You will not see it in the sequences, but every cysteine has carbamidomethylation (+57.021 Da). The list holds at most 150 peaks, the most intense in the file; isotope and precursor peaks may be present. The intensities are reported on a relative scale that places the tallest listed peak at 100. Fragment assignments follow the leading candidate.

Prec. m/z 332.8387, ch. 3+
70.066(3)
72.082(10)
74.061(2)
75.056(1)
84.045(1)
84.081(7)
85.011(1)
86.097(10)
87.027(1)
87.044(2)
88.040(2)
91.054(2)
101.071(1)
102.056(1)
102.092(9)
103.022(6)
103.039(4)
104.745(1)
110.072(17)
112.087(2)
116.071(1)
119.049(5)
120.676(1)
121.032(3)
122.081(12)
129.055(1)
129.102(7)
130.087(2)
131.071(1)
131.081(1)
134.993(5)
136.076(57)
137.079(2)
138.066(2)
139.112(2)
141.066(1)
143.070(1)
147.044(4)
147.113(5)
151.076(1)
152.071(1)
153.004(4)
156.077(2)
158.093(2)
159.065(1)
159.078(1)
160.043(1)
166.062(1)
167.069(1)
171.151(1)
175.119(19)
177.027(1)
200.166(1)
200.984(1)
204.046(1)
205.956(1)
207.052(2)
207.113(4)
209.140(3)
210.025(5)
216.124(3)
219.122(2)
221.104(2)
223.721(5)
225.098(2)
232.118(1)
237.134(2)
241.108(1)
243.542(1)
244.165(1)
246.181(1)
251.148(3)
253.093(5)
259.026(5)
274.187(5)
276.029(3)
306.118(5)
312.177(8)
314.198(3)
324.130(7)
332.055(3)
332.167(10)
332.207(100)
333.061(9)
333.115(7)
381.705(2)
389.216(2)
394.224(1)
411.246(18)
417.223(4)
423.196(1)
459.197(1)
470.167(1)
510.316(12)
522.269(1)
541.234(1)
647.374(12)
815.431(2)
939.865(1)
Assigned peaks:
y1	175.119
y2	312.177
y3	411.246
y4	510.316
y5	647.374
y6++	381.705
y7++	417.223
y1-NH3	158.093
y3-NH3	394.224
y7-H2O	815.431
a2	207.113
internal HV-CO	209.140
internal DH-CO	225.098
internal HV	237.134
internal DH	253.093
internal ADH	324.130
internal ADHV	423.196
imm V	72.082
imm D	88.040
imm H	110.072
imm R-NH3	112.087
imm Y	136.076
imm Y iso1	137.079
Proposed peptide: YADHVVHR
Estimated confidence: very high, 99%
Also possible: none close
Modifications: none
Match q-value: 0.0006
Order not shown by the fragments: none

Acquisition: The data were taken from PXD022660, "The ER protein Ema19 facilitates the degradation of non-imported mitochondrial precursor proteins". Species listed for the study: Chlamydomonas reinhardtii and Saccharomyces cerevisiae. The sample: material: cell lysate; medium: full medium with 2% glucose; extract: GFP-Trap co-immunoprecipitation, on-bead tryptic digest. Enzymatic digestion was performed using trypsin. Instrument = Q Exactive HF. Multiply charged fragments may be listed at their singly charged m/z, since the data were charge-deconvoluted.